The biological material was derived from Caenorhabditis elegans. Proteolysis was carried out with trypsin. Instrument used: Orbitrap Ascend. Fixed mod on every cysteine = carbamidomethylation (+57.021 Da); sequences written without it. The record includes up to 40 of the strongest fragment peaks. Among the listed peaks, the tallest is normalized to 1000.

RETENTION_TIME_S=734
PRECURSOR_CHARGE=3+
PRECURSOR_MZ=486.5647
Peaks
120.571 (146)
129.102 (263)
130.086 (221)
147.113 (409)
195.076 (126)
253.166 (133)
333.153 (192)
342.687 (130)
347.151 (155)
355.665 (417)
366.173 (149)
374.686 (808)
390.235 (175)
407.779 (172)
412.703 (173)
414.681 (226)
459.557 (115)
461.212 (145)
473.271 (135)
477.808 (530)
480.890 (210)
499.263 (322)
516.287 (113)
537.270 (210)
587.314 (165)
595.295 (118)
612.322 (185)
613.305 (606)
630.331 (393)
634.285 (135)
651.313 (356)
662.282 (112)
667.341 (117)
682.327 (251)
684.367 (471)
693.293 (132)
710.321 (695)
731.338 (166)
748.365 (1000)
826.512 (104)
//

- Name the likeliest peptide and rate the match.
  IRNDNN[-17.0265]PNM[+15.9949]SGVK [0.90]

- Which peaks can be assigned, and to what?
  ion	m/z
y_1-H2O	129.10
y_1-NH3	130.09
y_1	147.11
int. N[-17.0265]P	195.08
b_2-NH3	253.17
y_7-CH4SO++	342.69
b_6-NH3++	347.15
b_6++	355.67
y_7-NH3++	366.17
y_7++	374.69
y_4	390.24
y_8-NH3++	414.68
b_8++	461.21
y_5-CH4SO	473.27
precursor-NH3+++	480.89
b_4	499.26
y_5	537.27
y_6-CH4SO	587.31
b_5-H2O	595.30
b_5	613.31
y_6-NH3	634.29
y_6	651.31
a_6	682.33
y_7-CH4SO	684.37
b_6-NH3	693.29
b_6	710.32
y_7-NH3	731.34
y_7	748.37

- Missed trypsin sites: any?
  The peptide has 1, after R2.